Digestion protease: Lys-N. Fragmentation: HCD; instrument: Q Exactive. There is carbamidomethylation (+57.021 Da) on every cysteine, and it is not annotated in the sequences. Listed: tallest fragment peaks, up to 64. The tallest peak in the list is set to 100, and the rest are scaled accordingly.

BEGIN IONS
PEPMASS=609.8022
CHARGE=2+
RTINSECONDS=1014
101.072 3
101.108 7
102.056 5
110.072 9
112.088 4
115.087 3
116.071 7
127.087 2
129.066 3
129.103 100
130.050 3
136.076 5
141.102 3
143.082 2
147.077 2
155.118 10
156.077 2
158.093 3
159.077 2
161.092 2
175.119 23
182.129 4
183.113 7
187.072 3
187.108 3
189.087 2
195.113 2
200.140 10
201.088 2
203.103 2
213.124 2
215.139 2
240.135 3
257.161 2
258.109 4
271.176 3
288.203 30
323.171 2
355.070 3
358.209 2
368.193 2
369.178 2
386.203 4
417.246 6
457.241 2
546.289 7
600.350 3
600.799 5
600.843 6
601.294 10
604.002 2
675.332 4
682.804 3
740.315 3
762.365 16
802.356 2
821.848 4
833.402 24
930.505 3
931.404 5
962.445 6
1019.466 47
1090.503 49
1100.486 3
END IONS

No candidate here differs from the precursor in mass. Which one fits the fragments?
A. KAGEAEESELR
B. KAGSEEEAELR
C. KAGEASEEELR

C, KAGEASEEELR. Totals of matched b and y ions: 14 for A, 10 for B and 16 for C.

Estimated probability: 99%
What each peak is:
- 101.072: internal AG-CO
- 101.108: a1
- 102.056: immonium E
- 112.088: immonium R-NH3
- 129.066: internal AG
- 158.093: y1-NH3
- 159.077: internal AS
- 175.119: y1
- 182.129: b2-H2O
- 183.113: b2-NH3
- 187.072: internal GE
- 200.140: b2
- 201.088: internal EA
- 240.135: b3-NH3
- 257.161: b3
- 258.109: internal AGE
- 271.176: y2-NH3
- 288.203: y2
- 358.209: a4
- 368.193: b4-H2O
- 369.178: b4-NH3
- 386.203: b4
- 417.246: y3
- 457.241: b5
- 546.289: y4
- 600.799: precursor-H2O++
- 601.294: precursor-NH3++
- 675.332: y5
- 762.365: y6
- 802.356: b8
- 833.402: y7
- 931.404: b9
- 962.445: y8
- 1019.466: y9
- 1090.503: y10